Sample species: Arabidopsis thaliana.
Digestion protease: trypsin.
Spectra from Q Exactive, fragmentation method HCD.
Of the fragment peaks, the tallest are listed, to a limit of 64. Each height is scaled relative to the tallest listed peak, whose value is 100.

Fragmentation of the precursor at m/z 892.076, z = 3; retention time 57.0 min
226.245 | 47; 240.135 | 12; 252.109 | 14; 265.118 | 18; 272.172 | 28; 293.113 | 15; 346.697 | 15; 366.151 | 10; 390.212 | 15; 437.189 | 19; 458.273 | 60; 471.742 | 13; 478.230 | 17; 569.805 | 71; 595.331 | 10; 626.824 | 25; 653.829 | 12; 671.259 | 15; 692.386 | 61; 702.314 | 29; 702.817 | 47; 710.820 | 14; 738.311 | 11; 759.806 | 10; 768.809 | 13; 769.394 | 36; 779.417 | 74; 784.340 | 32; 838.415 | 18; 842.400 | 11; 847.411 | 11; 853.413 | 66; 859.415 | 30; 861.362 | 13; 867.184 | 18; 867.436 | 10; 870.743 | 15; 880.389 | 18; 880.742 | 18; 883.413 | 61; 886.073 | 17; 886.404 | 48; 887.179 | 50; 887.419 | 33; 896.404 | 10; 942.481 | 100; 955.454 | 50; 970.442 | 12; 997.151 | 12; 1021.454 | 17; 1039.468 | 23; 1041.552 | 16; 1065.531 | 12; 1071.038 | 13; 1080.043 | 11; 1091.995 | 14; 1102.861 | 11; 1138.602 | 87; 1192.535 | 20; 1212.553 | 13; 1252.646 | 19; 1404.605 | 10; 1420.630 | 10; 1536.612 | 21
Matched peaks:
| m/z | ion |
|---|---|
| 252.109 | b(3) |
| 346.697 | y(6)++ |
| 366.151 | b(4) |
| 390.212 | y(7)++ |
| 437.189 | b(5) |
| 458.273 | y(4) |
| 471.742 | y(8)++ |
| 569.805 | y(10)++ |
| 595.331 | y(5) |
| 626.824 | y(11)++ |
| 671.259 | b(7) |
| 692.386 | y(6) |
| 759.806 | b(15)-H2O++ |
| 768.809 | b(15)++ |
| 769.394 | y(14)++ |
| 779.417 | y(7) |
| 784.340 | b(8) |
| 847.411 | y(16)-H3PO4++ |
| 859.415 | precursor-H3PO4+++ |
| 870.743 | precursor-CH4SO+++ |
| 883.413 | b(9) |
| 886.073 | precursor-H2O+++ |
| 886.404 | precursor-NH3+++ |
| 896.404 | y(16)++ |
| 942.481 | y(8) |
| 970.442 | b(10) |
| 1039.468 | b(11)-H3PO4 |
| 1041.552 | y(9) |
| 1138.602 | y(10) |
| 1252.646 | y(11) |
| 1536.612 | b(15) |
Peptide call: GGHNASM[Oxidation]IVSS[Phospho]PSTNPVYSPHPSVR
Reliability: confident, 98%
Modifications: oxidation on M7 and phosphorylation on S11 | Chemical formula: C110H173N34O40PS | Bonds covered: 16 of 24 | Residues whose order the peaks leave open: G1-H3, S6-M7, P12-T14, P22-R25